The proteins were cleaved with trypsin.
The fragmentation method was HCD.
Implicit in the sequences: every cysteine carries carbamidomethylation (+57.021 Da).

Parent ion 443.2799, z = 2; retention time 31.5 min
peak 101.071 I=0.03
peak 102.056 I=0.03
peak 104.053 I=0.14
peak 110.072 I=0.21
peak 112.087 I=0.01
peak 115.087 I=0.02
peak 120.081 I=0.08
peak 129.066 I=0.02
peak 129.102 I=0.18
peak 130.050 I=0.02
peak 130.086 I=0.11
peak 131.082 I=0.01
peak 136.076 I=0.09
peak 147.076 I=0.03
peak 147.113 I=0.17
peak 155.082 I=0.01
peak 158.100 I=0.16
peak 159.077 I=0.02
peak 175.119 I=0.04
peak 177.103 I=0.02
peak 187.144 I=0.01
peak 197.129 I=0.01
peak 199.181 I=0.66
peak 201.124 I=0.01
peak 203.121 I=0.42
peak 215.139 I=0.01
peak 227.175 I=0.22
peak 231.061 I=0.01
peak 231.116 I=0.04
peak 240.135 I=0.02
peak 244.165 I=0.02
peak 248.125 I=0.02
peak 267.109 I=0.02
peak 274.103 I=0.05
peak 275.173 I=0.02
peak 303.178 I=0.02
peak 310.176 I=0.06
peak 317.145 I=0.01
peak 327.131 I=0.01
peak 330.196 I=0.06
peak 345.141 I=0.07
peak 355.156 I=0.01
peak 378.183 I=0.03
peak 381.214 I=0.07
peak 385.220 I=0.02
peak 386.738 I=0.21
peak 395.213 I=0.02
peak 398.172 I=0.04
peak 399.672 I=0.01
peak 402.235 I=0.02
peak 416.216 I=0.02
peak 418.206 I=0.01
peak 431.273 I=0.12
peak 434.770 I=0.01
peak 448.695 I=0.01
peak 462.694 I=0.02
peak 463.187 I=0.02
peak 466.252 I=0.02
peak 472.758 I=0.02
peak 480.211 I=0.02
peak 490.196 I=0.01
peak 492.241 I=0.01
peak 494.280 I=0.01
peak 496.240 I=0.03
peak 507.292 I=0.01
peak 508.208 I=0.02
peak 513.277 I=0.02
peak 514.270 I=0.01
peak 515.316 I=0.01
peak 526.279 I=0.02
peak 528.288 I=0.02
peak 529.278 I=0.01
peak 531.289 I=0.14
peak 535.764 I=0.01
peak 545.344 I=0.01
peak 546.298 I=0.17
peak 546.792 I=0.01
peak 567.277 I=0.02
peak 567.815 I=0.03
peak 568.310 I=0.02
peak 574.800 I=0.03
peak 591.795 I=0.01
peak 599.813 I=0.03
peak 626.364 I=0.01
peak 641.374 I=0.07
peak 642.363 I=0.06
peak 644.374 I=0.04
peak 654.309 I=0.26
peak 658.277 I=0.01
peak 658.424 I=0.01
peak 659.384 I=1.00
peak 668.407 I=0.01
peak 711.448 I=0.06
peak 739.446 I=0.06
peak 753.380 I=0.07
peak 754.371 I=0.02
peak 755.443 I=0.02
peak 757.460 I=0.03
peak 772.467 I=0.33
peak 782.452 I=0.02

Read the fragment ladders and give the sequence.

The precursor ion at m/z 443.2799 carries charge 2+, so its neutral mass is 884.545 Da.

y series (read from the C-terminus; start 19.018, water plus a proton):
y1 147.113: +128.095 = K
y(n) 275.173: +128.060 = maybe Q, or A + G; order not shown
y(n) 431.273: +156.100 = R
y(n) 546.298: +115.025 = D
y(n) 659.384: +113.086 = L/I
y(n) 772.467: +113.083 = L/I
The gap from the last y ion to the whole peptide (MH+) is 113.09, which corresponds to L/I

The b ladder begins at 1.007 (a proton) and is read from the N-terminus:
b2 227.175: +226.168 = a mass that would fit L/I + L/I
b(n) 668.407: +441.232 = unidentified residues
b(n) 739.446: +71.039 = A
From: last b ion; to: whole peptide (MH+ - H2O); difference: 128.10 = K

Between the cleavages of b 668.407 and y 275.173, by the precursor mass: 57.02 = G

Sequence matched: LLLDRGAK (theoretical mass 884.544 Da). These steps cannot tell L from I.

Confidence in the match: very strong, 99%
Marked peaks:
| m/z | ion |
|---|---|
| 659.384 | y6 |
| 199.181 | a2 |
| 772.467 | y7 |
| 227.175 | b2 |
| 386.738 | y7^2+ |
| 129.102 | y1-H2O |
| 546.298 | y5 |
| 147.113 | y1 |
| 431.273 | y4 |
| 130.086 | y1-NH3 |
| 641.374 | y6-H2O |
| 330.196 | y6^2+ |
| 739.446 | b7 |
| 642.363 | y6-NH3 |
| 711.448 | a7 |
| 101.071 | int GA-CO |
| 385.220 | int LDR |
| 755.443 | y7-NH3 |
| 528.288 | y5-H2O |
| 275.173 | y3 |
| 129.066 | int GA |
| 529.278 | y5-NH3 |
| 201.124 | y2-NH3 |
| 112.087 | immonium R-NH3 |
| 668.407 | b6 |
| 434.770 | precursor-NH3^2+ |
Apparently also in the isolation window: MVSADAYK/2 at m/z 442.71, with b2 231.116, y2 310.176, y3 381.214, y4 496.240, y5 567.277, y6 654.309, y7 753.380